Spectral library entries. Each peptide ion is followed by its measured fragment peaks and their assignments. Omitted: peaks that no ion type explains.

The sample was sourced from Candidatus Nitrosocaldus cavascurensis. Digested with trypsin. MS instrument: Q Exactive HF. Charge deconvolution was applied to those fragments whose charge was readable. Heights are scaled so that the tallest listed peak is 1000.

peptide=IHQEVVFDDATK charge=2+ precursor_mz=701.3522
    110.072=138 [immonium H]
    223.155=134 [a2]
    251.150=694 [b2]
    379.209=188 [b3]
    434.224=128 [y4]
    696.320=179 [y6]
    795.389=150 [y7]
    894.457=133 [y8]
    1023.500=238 [y9]
    1083.505=1000 [b9]
    1134.533=272 [y10-NH3]
    1151.557=410 [y10]
    1288.616=537 [y11]
Conf.: 0.99

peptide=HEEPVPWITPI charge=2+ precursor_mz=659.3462
    110.072=58 [immonium H]
    199.107=47 [internal TP]
    215.139=70 [internal IT]
    229.154=1000 [y2]
    267.108=66 [b2]
    284.138=64 [internal PW]
    330.202=117 [y3]
    378.141=63 [b3-H2O]
    396.151=73 [b3]
    480.258=56 [internal PVPW]
    498.270=57 [internal PWIT]
    592.271=405 [b5]
    875.403=231 [b7]
    988.482=50 [b8]
    1071.519=96 [b9-H2O]
Conf.: 0.99